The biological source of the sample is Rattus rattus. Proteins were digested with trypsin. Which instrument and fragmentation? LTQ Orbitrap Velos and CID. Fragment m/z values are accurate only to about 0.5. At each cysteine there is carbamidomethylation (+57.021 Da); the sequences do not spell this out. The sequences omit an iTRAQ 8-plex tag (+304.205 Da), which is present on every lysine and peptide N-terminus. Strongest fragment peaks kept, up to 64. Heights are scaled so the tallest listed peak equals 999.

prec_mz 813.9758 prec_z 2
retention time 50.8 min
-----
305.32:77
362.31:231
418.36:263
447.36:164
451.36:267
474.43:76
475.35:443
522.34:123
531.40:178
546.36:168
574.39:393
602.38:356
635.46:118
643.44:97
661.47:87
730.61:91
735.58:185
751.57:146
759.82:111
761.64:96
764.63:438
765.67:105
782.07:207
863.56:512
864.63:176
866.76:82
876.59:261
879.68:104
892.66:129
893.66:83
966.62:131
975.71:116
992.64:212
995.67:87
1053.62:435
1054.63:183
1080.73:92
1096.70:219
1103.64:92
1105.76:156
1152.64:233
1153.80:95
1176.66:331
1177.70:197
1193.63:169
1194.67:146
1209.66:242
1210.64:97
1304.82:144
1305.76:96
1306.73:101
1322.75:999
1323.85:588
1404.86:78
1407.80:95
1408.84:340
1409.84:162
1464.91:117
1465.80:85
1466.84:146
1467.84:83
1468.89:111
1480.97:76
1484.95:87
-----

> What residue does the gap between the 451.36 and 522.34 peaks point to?
The peaks are 70.98 apart, matching alanine (A) with residue mass 71.04.

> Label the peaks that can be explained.
451.36 is y1, 522.34 is y2, 635.46 is y3, 764.63 is y4, 879.68 is y5, 966.62 is y6, 1053.62 is y7, 1152.64 is y8, 362.31 is b1, 475.35 is b2, 574.39 is b3, 661.47 is b4, 863.56 is b6, 992.64 is b7, 1105.76 is b8, 1176.66 is b9, 643.44 is b4-H2O, 447.36 is a2, 546.36 is a3, 765.67 is y4 13C, 864.63 is b6 13C, 1054.63 is y7 13C, 1153.80 is y8 13C, 1177.70 is b9 13C

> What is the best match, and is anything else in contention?
1. GLVSSDELAK (99%)

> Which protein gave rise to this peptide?
Spectrin alpha chain, non-erythrocytic 1 (Sptan1, P16086, Rattus norvegicus), residues 1360 to 1369 (not unique: other genes encoding it, 2).

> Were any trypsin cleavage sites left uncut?
None were missed.